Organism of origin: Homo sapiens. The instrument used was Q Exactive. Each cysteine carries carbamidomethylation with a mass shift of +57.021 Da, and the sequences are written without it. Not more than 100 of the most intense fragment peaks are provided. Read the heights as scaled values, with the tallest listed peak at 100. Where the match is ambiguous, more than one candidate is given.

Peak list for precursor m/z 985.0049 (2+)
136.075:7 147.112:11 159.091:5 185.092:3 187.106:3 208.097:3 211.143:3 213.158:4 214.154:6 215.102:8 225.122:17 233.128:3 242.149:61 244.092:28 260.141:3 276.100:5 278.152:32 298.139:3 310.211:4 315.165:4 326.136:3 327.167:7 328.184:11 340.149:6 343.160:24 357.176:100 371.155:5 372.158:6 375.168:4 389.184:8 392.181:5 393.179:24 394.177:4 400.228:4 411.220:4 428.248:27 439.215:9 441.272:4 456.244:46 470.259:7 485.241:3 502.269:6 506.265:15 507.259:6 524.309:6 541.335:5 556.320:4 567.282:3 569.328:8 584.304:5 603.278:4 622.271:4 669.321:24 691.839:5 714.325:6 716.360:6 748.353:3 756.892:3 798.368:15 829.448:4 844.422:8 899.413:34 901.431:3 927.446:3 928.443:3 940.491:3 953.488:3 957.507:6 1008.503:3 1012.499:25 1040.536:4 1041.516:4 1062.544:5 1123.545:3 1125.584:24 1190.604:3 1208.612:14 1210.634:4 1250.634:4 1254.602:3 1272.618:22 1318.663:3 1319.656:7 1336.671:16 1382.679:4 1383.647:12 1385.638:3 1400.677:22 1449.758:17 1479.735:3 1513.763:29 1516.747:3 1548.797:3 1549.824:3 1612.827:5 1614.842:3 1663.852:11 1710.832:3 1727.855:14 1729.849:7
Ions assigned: 136.075 [Y immonium] | 147.112 [y1] | 187.106 [internal DV-CO] | 213.158 [internal VL] | 214.154 [a2] | 215.102 [internal DV] | 225.122 [b2-NH3] | 242.149 [b2] | 244.092 [internal QD] | 260.141 [y2-H2O] | 276.100 [internal QM[Oxidation]] | 278.152 [y2] | 328.184 [internal DVL] | 340.149 [b3-NH3] | 343.160 [internal QDV] | 357.176 [b3] | 375.168 [y3-H2O] | 389.184 [internal LQM[Oxidation]] | 392.181 [internal YLD] | 393.179 [y3] | 394.177 [y3 13C] | 428.248 [a4] | 439.215 [b4-NH3] | 456.244 [b4] | 502.269 [internal LQM[Oxidation]L] | 506.265 [y4] | 541.335 [a5] | 569.328 [b5] | 669.321 [y5] | 691.839 [y11-H2O(2+)] | 798.368 [y6] | 844.422 [b7] | 899.413 [y7] | 957.507 [b8] | 1012.499 [y8] | 1125.584 [y9] | 1208.612 [y10-CH4SO] | 1254.602 [y10-H2O] | 1272.618 [y10] | 1336.671 [y11-CH4SO] | 1383.647 [y11-NH3] | 1400.677 [y11] | 1449.758 [y12-CH4SO] | 1513.763 [y12] | 1612.827 [y13] | 1663.852 [y14-CH4SO] | 1710.832 [y14-NH3] | 1727.855 [y14]
Peptide: IQDVLQM[Oxidation]LLTEYLDMK (99%)
Molecular formula: C87H145N19O28S2
Calculated mass: 1967.9948 Da
Mass error: +0.2 ppm
Bonds covered: 14 of 15
Source protein: Exocyst complex component 4 (EXOC4, Q96A65)
Species: Homo sapiens
Measured neutral mass: 1967.995 Da